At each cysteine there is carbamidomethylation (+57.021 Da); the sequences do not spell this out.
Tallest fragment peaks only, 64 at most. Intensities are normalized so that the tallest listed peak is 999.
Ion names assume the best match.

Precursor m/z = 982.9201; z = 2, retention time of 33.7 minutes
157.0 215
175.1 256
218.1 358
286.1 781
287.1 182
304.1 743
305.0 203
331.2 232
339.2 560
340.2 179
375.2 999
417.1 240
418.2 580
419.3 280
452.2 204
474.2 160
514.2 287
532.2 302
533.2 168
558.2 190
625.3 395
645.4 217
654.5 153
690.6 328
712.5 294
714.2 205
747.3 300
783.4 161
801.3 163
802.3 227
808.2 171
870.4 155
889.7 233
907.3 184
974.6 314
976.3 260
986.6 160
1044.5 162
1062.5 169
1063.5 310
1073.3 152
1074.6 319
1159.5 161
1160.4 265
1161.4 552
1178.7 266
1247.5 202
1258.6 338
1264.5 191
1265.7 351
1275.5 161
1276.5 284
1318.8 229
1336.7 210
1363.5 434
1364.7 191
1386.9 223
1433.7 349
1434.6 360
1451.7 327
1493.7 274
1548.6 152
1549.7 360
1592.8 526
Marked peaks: b(2)-H2O (157.0); b(2) (175.1); y(2) (218.1); b(3)-H2O (286.1); b(3) (304.1); y(3) (331.2); b(4) (417.1); y(4) (418.2); b(5)-H2O (514.2); b(5) (532.2); y(6) (645.4); y(8)-H3PO4 (801.3); y(11)-H3PO4 (1062.5); y(10) (1073.3); y(11) (1160.4); y(13)-H3PO4 (1264.5); y(12) (1275.5); y(14) (1433.7); b(14) (1434.6); y(15) (1548.6)
Best candidate: SSELDASDSSSSS[Phospho]NLSLAK 60%; or SSELDASDSSSS[Phospho]SNLSLAK 25%; or SSELDASDSSS[Phospho]SSNLSLAK 10%
Localization is not certain.
Protein match: MAP/microtubule affinity-regulating kinase 3 (MARK3, P27448)
Protein positions: 368-386
Measured neutral mass: 1963.826 Da

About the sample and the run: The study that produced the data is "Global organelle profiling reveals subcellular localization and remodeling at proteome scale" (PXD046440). The study covers Homo sapiens and Human coronavirus OC43. The peptides come from proteins digested with trypsin. Acquisition details: instrument Orbitrap Fusion Lumos, fragmentation HCD. The fragment scans are low resolution (about ±0.5 m/z).